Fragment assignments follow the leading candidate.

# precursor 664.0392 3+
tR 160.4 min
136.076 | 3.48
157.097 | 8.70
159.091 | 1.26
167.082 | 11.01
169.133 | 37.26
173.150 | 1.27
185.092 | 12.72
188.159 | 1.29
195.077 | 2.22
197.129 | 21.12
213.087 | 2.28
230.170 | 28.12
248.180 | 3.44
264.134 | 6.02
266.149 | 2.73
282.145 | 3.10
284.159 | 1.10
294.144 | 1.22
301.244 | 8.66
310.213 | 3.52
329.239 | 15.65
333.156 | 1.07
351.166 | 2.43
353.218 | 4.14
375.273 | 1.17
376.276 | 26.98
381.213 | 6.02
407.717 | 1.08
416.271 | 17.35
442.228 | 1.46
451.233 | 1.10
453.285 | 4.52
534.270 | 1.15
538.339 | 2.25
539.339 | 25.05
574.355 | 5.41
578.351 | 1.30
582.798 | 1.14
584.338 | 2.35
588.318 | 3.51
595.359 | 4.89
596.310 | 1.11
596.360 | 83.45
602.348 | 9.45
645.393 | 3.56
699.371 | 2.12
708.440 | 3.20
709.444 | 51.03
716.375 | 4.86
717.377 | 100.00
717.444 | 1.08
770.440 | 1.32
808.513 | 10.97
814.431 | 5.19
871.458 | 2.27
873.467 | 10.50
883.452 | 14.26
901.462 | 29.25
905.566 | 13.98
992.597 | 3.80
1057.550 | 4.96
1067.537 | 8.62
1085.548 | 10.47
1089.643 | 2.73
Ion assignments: 376.28 y1 +K[+229.1629]; 539.34 y2 +Y; 596.36 y3 +G; 709.44 y4 +L; 808.51 y5 +V; 905.57 y6 +P; 453.29 y6²⁺; 992.60 y7 +S; 1089.64 y8 +P; 329.24 b1 +[+229.1629]-V; 416.27 b2 +S; 602.35 b3 +W; 717.38 b4 +D; 814.43 b5 +P; 901.46 b6 +S; 1085.55 b8 +PS; 578.35 y3-H2O; 584.34 b3-H2O; 699.37 b4-H2O; 883.45 b6-H2O; 1067.54 b8-H2O; 301.24 a1; 574.36 a3; 873.47 a6; 1057.55 a8; 157.10 PS-CO internal; 167.08 PS-H2O internal; 169.13 PV-CO internal; 185.09 PS internal; 197.13 PV internal; 213.09 DP internal; 264.13 PSP-H2O internal; 266.15 SPV-H2O internal; 282.15 PSP internal; 284.16 SPV internal; 310.21 PVL internal; 381.21 PSPV internal; 136.08 imm Y; 159.09 imm W; 230.17 whole tag
Top candidate: [+229.1629]-VSWDPSPSPVLGYK[+229.1629], probability 0.99
PTMs: a TMT 6/10/11-plex tag on the N-terminus and a TMT 6/10/11-plex tag on K14 | Explained intensity: 92% | Cleavages seen: 13 of 13 | Protein match: Collagen alpha-1(XII) chain (COL12A1, Q99715) | Protein positions: 2134-2147 | Residues the ladder does not order: none

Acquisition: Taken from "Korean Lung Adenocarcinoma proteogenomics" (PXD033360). The analysed material came from Homo sapiens. The sample: material: lung tissue; clinical group: never-smoker lung adenocarcinoma without EGFR or ALK alteration; extract: tryptic peptides, high-pH reversed-phase fraction, global proteome; fraction: 15. Enzyme used for proteolysis: trypsin. These are HCD spectra acquired on Q Exactive.